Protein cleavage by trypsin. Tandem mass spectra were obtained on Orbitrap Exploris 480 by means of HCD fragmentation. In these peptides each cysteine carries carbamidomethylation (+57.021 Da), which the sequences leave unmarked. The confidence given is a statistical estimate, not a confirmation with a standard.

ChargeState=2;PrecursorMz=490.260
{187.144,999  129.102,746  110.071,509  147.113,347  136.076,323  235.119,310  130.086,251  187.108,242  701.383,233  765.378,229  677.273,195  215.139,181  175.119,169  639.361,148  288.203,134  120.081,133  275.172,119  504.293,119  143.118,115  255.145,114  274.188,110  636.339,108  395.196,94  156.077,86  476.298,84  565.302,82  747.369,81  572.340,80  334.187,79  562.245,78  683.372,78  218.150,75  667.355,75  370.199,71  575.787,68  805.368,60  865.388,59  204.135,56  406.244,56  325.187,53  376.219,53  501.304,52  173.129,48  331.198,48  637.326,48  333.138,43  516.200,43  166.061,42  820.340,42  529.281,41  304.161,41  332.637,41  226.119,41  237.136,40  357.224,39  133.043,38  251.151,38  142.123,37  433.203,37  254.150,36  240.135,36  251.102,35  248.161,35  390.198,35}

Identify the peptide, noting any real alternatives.
TIEAGIM[Oxidation]TK [0.99]

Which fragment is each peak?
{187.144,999 [a(2)]  129.102,746 [y(1)-H2O]  110.071,509 [?]  147.113,347 [y(1)]  136.076,323 [?]  235.119,310 [?]  130.086,251 [y(1)-NH3]  187.108,242 [?]  701.383,233 [y(7)-CH4SO]  765.378,229 [y(7)]  677.273,195 [?]  215.139,181 [b(2)]  175.119,169 [?]  639.361,148 [?]  288.203,134 [?]  120.081,133 [?]  275.172,119 [?]  504.293,119 [?]  143.118,115 [?]  255.145,114 [?]  274.188,110 [?]  636.339,108 [y(6)]  395.196,94 [y(3)]  156.077,86 [?]  476.298,84 [?]  565.302,82 [y(5)]  747.369,81 [y(7)-H2O]  572.340,80 [y(6)-CH4SO]  334.187,79 [?]  562.245,78 [?]  683.372,78 [?]  218.150,75 [?]  667.355,75 [?]  370.199,71 [?]  575.787,68 [?]  805.368,60 [?]  865.388,59 [?]  204.135,56 [?]  406.244,56 [?]  325.187,53 [?]  376.219,53 [?]  501.304,52 [y(5)-CH4SO]  173.129,48 [?]  331.198,48 [y(3)-CH4SO]  637.326,48 [?]  333.138,43 [?]  516.200,43 [?]  166.061,42 [?]  820.340,42 [?]  529.281,41 [?]  304.161,41 [?]  332.637,41 [?]  226.119,41 [?]  237.136,40 [?]  357.224,39 [?]  133.043,38 [?]  251.151,38 [?]  142.123,37 [?]  433.203,37 [?]  254.150,36 [?]  240.135,36 [?]  251.102,35 [?]  248.161,35 [y(2)]  390.198,35 [?]}
Probable second peptide in the scan: RLSFYKDEEER (3+), giving 175.119: y(1), 304.161: y(2), 357.224: b(3), 433.203: y(3), 504.293: b(4), 562.245: y(4), 667.355: b(5), 677.273: y(5), 805.368: y(6)